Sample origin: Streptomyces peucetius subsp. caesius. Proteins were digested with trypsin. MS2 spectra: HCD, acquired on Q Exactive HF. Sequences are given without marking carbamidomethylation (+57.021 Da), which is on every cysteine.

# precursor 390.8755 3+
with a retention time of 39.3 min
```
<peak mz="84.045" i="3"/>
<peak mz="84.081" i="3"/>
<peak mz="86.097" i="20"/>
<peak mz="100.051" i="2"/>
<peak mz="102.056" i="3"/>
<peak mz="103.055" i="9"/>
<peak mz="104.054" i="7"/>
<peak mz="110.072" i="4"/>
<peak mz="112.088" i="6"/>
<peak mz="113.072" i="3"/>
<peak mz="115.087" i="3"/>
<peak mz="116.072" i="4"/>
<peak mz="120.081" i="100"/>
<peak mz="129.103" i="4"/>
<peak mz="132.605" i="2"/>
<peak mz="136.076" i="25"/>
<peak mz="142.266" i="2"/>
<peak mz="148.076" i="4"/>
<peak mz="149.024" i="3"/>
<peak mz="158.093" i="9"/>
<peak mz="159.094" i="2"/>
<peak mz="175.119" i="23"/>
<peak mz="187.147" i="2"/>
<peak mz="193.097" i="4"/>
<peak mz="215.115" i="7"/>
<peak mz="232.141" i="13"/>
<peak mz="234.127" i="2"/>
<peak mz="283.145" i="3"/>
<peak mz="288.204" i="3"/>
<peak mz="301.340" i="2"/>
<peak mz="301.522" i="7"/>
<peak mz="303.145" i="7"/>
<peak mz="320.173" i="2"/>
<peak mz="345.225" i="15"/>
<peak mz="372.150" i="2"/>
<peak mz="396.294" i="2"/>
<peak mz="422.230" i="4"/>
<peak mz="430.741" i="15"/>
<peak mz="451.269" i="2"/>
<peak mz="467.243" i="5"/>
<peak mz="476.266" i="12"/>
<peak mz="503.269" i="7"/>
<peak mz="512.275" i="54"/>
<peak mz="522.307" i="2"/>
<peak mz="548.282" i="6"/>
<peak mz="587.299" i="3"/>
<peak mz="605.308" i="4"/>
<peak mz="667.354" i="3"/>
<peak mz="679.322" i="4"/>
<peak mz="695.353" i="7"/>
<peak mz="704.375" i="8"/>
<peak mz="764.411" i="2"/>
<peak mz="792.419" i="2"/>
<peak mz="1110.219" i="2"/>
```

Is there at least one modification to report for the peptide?
No, none to report.

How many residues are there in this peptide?
9 amino acid residues.

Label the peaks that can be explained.
175.12: y_1, 232.14: y_2, 345.23: y_3, 476.27: y_4, 605.31: y_5, 704.38: y_6, 430.74: y_7 2+, 512.28: y_8 2+, 467.24: b_3, 234.13: b_3 2+, 695.35: b_5, 158.09: y_1-NH3, 215.12: y_2-NH3, 587.30: y_5-H2O, 422.23: y_7-NH3 2+, 503.27: y_8-H2O 2+, 283.15: a_2, 667.35: a_5, 320.17: int(YR), 548.28: int(YRVE), 84.05: imm. E-H2O, 86.10: imm. L/I, 102.06: imm. E, 104.05: imm. M, 112.09: imm. R-NH3, 120.08: imm. F, 136.08: imm. Y

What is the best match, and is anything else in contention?
FYRVEMLGR (0.99)

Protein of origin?
Glycosyltransferase (OGH68_11745, A0ABY6I7Y7), residues 251 to 259.